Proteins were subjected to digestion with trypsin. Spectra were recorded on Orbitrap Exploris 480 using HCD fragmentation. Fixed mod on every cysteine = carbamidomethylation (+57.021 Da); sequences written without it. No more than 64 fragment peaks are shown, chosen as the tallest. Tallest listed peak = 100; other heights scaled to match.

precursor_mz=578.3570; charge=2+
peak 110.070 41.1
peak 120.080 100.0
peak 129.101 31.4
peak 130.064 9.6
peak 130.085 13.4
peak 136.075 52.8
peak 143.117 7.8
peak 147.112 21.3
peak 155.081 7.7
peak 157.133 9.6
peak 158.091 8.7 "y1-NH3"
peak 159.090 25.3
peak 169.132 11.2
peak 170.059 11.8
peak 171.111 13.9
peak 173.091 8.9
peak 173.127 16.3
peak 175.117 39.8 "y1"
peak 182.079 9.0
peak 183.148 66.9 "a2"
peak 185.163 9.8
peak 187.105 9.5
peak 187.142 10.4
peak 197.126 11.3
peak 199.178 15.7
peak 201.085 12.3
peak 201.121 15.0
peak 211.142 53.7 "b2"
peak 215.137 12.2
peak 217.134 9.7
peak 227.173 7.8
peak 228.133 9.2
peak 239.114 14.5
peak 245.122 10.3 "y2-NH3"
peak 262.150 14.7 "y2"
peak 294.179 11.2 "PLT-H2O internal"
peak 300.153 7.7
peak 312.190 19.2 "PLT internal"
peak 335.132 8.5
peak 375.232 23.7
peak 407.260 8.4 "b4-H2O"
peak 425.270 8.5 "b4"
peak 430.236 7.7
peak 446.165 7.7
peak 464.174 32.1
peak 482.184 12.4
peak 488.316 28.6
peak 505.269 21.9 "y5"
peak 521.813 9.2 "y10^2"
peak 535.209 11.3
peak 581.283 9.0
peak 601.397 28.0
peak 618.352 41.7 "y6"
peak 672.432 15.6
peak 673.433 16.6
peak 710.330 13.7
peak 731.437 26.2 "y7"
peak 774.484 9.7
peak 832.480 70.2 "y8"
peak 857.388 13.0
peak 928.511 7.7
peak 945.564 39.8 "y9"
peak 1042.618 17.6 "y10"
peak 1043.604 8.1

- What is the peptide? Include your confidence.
  IPLTILTAASR (99%)